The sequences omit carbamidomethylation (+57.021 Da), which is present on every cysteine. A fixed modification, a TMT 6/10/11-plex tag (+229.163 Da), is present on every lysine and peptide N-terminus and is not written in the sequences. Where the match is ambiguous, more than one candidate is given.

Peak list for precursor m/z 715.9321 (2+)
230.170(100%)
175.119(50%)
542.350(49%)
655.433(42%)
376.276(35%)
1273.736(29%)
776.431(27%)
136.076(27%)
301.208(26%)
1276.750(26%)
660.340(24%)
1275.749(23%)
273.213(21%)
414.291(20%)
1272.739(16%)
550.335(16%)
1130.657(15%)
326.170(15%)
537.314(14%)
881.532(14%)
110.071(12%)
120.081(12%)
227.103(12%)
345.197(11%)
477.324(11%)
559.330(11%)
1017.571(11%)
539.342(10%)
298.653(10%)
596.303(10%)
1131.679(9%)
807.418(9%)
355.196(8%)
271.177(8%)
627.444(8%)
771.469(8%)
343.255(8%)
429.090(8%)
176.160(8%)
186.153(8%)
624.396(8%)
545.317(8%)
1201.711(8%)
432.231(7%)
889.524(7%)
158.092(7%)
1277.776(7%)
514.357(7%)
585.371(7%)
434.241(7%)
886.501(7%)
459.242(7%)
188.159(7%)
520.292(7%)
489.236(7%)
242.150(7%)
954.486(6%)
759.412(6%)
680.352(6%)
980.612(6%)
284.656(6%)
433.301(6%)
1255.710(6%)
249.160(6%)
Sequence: ALQIPEVYLR
Probability: 99%
Theoretical neutral mass: 1429.8496 Da
Intensity explained: 50%
Backbone bonds with an ion: 6 of 9
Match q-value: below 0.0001
Order not shown by the fragments: P5-E6, V7-L9
Interpreted peaks: y_1 175.119; y_4 550.335; y_6 776.431; y_8 1017.571; y_9 1130.657; b_1 301.208; b_2 414.291; b_3 542.350; b_4 655.433; b_6 881.532; y_1-NH3 158.092; y_2-NH3 271.177; y_3-NH3 434.241; a_1 273.213; a_3 514.357; int PEV 326.170; int PEVY 489.236; imm. Y 136.076; intact tag 230.170

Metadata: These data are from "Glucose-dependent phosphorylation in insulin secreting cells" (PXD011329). Sample organism: Rattus norvegicus. Conditions of this sample: strain: INS-1E; material: cell lysate; medium: Krebs-Ringer bicarbonate HEPES buffer; multiplexed conditions: high glucose 16.7 mM and low glucose 2.5 mM at 5, 30 and 60 min. Protease used: trypsin. MS/MS acquired on LTQ Orbitrap Elite.